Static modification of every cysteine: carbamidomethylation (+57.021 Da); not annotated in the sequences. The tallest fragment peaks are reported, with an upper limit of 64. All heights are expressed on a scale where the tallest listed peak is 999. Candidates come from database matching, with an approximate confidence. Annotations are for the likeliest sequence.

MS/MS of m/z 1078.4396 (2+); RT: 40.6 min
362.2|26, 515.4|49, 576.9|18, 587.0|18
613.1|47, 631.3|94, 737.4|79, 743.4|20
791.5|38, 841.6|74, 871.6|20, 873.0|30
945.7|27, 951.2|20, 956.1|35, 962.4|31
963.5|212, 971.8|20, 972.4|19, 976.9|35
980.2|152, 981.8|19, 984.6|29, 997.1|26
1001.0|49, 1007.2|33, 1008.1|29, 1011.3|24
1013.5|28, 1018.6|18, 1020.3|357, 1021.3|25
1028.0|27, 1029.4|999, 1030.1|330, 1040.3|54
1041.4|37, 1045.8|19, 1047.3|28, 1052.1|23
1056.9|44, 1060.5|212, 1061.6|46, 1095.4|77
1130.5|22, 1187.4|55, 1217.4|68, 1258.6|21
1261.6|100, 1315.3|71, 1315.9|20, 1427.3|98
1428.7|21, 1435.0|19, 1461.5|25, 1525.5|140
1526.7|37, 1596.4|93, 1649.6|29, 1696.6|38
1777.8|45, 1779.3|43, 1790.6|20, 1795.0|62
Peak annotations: prec-H3PO4++ at 1029.4 | y8 at 963.5 | y14 at 1525.5 | b6 at 631.3 | y15 at 1596.4 | y6 at 737.4 | b12-H3PO4 at 1095.4 | y12-H3PO4 at 1217.4 | y17 at 1795.0 | y10 at 1187.4 | y17-NH3 at 1777.8 | b16-H2O at 1649.6 | b3 at 362.2 | y9 at 1130.5 | y11 at 1258.6 | y13 at 1428.7 | b10-H3PO4 at 871.6 | b8-H3PO4 at 743.4
Top candidate: HGS[Phospho]PTAPIGAGS[Phospho]PEFTEQGR (98%)
Elemental formula: C85H132N26O36P2 | Calculated mass: 2154.8773 Da | Error: -5.9 ppm | Share of listed intensity explained: 45% | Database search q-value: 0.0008 | Source protein: Pleckstrin homology domain-containing family A member 7 (Plekha7, Q3UIL6) | Position in protein: 531-550 | Taxon: Mus musculus

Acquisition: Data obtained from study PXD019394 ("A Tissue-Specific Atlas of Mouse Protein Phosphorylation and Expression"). This sample is of Mus musculus origin. Conditions of this sample: run type: fraction series; material: testis; extract: phosphopeptides, SCX-IMAC enrichment; fraction: 5. Cleaved with trypsin. MS instrument: LTQ Orbitrap | fragmentation: CID. MS2 resolution: low (0.5 m/z tolerance).